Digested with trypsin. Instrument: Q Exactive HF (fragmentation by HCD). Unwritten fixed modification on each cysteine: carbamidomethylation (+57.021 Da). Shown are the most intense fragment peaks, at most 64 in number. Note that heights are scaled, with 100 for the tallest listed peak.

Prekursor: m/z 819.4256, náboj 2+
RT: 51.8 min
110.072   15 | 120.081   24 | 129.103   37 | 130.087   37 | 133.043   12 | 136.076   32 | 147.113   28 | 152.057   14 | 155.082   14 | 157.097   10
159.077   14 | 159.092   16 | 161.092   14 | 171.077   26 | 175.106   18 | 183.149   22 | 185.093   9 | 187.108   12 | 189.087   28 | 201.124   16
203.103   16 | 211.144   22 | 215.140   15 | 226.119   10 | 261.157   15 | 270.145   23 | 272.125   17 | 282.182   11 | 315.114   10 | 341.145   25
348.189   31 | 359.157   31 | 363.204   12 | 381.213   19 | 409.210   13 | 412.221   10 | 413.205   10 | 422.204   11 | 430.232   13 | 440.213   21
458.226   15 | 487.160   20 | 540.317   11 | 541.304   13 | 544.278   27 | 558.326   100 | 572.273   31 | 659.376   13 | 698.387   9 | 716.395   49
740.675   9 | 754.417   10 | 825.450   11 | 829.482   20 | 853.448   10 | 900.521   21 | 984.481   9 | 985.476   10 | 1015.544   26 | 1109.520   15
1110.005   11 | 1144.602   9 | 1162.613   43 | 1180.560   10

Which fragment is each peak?
558.33 -> y5 | 716.40 -> y7 | 1162.61 -> y11 | 130.09 -> y1-NH3 | 129.10 -> y1-H2O | 348.19 -> y3 | 359.16 -> b4-H2O | 147.11 -> y1 | 189.09 -> b2 | 1015.54 -> y10 | 171.08 -> b2-H2O | 120.08 -> F immonium | 183.15 -> PL-CO internal | 211.14 -> PL internal | 900.52 -> y9 | 829.48 -> y8 | 272.13 -> b3-H2O | 201.12 -> LS internal | 458.23 -> b5-H2O | 261.16 -> y2 | 159.08 -> GT internal | 161.09 -> a2 | 541.30 -> y5-NH3 | 659.38 -> y6 | 187.11 -> SV internal | 540.32 -> y5-H2O | 412.22 -> PLSN internal | 698.39 -> y7-H2O | 1144.60 -> y11-H2O

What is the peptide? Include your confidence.
TSTSVFDALGTPLSNK
Reliability: 0.99

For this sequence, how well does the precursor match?
The error is +3.6 ppm relative to the theoretical m/z of 819.4227.

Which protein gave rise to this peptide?
Serine hydroxymethyltransferase, cytosolic (SHM2, P37291), residues 48 to 63.

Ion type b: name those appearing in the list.
b2.

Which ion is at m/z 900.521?
The identity of the m/z 900.521 peak is y9: the last 9 residues (ALGTPLSNK), charge 1+.